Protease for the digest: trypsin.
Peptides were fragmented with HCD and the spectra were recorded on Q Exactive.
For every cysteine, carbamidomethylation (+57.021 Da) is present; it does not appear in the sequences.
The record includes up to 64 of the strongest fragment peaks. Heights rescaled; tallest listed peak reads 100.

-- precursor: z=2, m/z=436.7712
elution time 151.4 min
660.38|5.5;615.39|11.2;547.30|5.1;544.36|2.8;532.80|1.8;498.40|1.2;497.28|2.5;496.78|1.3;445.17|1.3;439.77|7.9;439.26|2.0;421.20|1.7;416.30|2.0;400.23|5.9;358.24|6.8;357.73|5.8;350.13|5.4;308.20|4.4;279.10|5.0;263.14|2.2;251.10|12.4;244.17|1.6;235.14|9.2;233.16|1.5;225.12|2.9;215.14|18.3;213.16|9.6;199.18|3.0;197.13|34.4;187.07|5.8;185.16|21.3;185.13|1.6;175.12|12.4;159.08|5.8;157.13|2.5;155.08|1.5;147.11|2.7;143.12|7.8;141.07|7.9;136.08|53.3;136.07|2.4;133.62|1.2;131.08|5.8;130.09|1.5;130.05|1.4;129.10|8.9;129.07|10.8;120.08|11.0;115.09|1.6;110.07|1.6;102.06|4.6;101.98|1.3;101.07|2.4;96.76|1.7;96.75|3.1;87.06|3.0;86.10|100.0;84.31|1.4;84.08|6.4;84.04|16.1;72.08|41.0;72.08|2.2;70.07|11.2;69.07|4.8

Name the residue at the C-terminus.
Arginine, written R.

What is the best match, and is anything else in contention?
#1 VIIFAGPR (0.95)

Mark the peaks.
y1 at 175.12, y4 at 400.23, y5 at 547.30, y6 at 660.38, b2 at 213.16, b5 at 544.36, a2 at 185.16, AG-CO internal at 101.07, AG internal at 129.07, GP internal at 155.08, imm P at 70.07, imm V at 72.08, imm L/I at 86.10, imm F at 120.08